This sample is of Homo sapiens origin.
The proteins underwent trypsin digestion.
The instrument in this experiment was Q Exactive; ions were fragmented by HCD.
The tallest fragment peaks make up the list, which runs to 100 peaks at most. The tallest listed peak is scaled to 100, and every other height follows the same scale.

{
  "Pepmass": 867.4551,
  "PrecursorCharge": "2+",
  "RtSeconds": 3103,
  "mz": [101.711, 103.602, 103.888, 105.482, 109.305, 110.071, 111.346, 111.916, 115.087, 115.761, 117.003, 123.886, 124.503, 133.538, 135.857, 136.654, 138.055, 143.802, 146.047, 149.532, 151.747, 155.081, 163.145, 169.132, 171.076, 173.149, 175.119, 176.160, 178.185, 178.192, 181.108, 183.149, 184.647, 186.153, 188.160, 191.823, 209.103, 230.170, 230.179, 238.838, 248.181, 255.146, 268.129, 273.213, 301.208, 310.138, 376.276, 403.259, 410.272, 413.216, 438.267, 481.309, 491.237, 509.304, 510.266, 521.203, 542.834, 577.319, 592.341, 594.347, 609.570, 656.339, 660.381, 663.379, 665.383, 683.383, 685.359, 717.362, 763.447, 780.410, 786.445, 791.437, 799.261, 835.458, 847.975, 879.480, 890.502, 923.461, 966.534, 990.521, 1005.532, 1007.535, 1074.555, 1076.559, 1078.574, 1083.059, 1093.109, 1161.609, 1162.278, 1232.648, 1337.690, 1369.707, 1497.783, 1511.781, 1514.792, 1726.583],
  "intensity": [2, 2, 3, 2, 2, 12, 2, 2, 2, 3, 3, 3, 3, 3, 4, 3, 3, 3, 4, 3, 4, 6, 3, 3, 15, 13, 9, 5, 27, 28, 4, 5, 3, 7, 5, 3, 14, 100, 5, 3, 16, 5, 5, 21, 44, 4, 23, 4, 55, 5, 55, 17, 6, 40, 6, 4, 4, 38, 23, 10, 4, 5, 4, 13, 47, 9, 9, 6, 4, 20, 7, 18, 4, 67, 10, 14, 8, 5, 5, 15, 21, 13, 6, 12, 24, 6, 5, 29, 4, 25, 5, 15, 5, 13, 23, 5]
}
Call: [TMT6plex]-AHAM[Oxidation]AQVDAW[Dioxidation]K[TMT6plex] (confidence 0.90)
Modified residues: a TMT 6/10/11-plex tag on the N-terminus, oxidation on M4, dioxidation on W10 and a TMT 6/10/11-plex tag on K11; Chemical formula: C70[13C]8H122N18[15N]2O22S; Mass error: -0.9 ppm; Backbone bonds with an ion: 10 of 10; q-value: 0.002; Precursor neutral mass: 1732.896 Da
Ion assignments:
  110.071 Imm-H
  230.170 intact tag
  273.213 a1
  301.208 b1
  376.276 y1
  410.272 a2
  438.267 b2
  481.309 a3
  509.304 b3
  577.319 y2-NH3
  592.341 b4-CH4SO
  594.347 y2
  656.339 b4
  663.379 b5-CH4SO
  665.383 y3
  685.359 y10-CH4SO++
  717.362 y10++
  780.410 y4
  791.437 b6-CH4SO
  835.458 p-CH4SO++
  879.480 y5
  890.502 b7-CH4SO
  1005.532 b8-CH4SO
  1007.535 y6
  1078.574 y7
  1161.609 y8-CH4SO
  1232.648 y9-CH4SO
  1369.707 y10-CH4SO